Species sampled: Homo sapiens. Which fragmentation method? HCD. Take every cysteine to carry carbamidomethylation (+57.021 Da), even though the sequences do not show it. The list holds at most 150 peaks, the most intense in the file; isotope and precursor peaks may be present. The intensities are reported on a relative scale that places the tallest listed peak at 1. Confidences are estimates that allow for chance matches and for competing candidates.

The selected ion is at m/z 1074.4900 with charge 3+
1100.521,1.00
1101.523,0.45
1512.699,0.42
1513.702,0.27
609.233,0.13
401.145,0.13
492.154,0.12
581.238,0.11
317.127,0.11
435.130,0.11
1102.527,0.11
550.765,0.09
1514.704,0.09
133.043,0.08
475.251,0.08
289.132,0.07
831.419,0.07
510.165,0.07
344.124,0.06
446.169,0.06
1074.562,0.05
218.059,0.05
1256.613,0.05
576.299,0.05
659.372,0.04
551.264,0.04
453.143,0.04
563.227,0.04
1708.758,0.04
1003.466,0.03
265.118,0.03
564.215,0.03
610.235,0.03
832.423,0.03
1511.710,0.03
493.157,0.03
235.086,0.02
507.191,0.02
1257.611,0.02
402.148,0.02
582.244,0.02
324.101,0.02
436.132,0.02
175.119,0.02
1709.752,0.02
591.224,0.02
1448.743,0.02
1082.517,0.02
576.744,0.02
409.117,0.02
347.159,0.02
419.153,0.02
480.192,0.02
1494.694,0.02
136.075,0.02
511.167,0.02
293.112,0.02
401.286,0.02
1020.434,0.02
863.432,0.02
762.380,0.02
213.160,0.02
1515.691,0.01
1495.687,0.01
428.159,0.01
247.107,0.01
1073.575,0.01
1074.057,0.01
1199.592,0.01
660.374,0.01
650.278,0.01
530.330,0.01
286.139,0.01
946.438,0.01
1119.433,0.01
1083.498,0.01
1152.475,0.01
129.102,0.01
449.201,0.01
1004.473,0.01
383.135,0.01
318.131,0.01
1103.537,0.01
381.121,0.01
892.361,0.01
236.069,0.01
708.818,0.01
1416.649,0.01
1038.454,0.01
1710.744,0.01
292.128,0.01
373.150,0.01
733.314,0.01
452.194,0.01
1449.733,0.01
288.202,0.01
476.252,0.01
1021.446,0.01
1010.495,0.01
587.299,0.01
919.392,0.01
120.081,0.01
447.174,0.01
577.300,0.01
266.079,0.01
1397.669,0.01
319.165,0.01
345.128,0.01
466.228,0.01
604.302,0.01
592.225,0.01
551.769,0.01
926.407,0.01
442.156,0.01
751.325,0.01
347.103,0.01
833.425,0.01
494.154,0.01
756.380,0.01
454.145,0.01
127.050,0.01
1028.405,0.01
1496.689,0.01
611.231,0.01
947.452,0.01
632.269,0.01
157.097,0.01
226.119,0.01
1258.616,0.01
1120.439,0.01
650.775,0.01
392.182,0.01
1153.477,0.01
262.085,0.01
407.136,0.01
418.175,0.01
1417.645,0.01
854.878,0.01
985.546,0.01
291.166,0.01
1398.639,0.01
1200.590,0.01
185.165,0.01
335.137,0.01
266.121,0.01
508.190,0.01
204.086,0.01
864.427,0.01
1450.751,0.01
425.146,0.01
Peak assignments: 175.119 y1, 288.202 y2, 401.286 y3, 530.330 y4, 659.372 y5, 831.419 y7, 946.438 y8, 1003.466 y9, 1100.521 y10, 550.765 y10++, 1199.592 y11, 1256.613 y12, 1416.649 y13, 708.818 y13++, 1708.758 y15, 854.878 y15++, 756.380 y6-H2O, 1082.517 y10-H2O, 1083.498 y10-NH3, 1398.639 y13-H2O, 317.127 int(CGV), 381.121 int(YCG), 418.175 int(KEC), 435.130 int(EYC-H2O), 442.156 int(PGDGD), 453.143 int(EYC), 480.192 int(YCGV), 510.165 int(EYCG), 120.081 immonium F, 133.043 immonium C(cam), 136.075 immonium Y, 318.131 int(CGV) M+1, 436.132 int(EYC-H2O) M+1, 454.145 int(EYC) M+1, 511.167 int(EYCG) M+1, 551.264 y10++ M+1, 551.769 y10++ M+2, 660.374 y5 M+1, 832.423 y7 M+1, 833.425 y7 M+2, 1004.473 y9 M+1, 1101.523 y10 M+1, 1102.527 y10 M+2, 1103.537 y10 M+3, 1200.590 y11 M+1, 1257.611 y12 M+1, 1258.616 y12 M+2, 1417.645 y13 M+1, 1709.752 y15 M+1, 1710.744 y15 M+2
Assignment: NGNKFYSEKECREYCGVPGDGDEELLR
Est. probability: 0.90
Mods: only the fixed ones
Formula: C135H205N39O49S2
Calculated monoisotopic mass: 3220.4190 Da
Share of listed intensity explained: 50%
Protein match: Protein AMBP (AMBP, P02760)
Protein's organism: Homo sapiens
Precursor neutral mass: 3220.448 Da
Stretches of unproven order: N1-R12, E13-Y14, G21-D22